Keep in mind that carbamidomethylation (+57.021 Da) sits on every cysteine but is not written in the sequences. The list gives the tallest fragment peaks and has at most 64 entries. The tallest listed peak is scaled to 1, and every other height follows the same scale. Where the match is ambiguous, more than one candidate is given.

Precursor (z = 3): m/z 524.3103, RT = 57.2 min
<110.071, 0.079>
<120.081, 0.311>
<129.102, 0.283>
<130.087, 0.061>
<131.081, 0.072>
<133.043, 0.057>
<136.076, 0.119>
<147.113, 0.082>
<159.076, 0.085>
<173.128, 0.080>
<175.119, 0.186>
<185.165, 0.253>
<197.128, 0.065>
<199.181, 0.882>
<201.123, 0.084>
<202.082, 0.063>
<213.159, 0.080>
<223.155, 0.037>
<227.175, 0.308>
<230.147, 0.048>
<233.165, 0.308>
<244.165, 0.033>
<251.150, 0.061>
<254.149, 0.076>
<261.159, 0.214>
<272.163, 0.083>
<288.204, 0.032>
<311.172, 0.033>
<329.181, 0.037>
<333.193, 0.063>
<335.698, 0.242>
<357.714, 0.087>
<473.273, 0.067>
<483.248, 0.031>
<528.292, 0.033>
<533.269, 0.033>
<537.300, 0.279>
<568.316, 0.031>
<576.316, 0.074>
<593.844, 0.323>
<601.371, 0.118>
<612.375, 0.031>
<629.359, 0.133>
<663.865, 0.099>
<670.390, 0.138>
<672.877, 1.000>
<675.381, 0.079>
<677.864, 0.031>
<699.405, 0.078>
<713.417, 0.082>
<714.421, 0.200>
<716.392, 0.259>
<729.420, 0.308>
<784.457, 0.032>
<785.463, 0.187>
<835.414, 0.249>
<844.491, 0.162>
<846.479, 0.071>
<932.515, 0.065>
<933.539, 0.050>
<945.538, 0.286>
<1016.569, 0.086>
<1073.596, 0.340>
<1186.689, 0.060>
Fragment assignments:
internal SA-CO: 131.08
internal SA: 159.08
internal LS-CO: 173.13
y1: 175.12
a2: 199.18
internal LS: 201.12
b2: 227.18
internal LSA-H2O: 254.15
internal LSA: 272.16
y2: 288.20
internal SALG: 329.18
y8++: 473.27
y10-H2O++: 528.29
y10++: 537.30
y11++: 593.84
y5: 601.37
y12++: 629.36
y13-H2O++: 663.87
y13++: 672.88
y6: 716.39
y14++: 729.42
y7: 844.49
y8: 945.54
y9: 1016.57
y10: 1073.60
y11: 1186.69
Candidate sequences: {"ILSALGATKDEALLR": "99%"}
Chemical formula: C69H123N19O22 | Matched intensity: 58% | Bond coverage: 12 of 14 | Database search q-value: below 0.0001 | Precursor neutral mass: 1569.909 Da | Stretches of unproven order: E11-L13

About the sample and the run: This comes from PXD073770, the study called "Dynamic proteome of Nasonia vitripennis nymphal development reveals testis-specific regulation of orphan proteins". Sample origin: Nasonia vitripennis. The proteins were cleaved with trypsin. These spectra were measured on Q Exactive HF.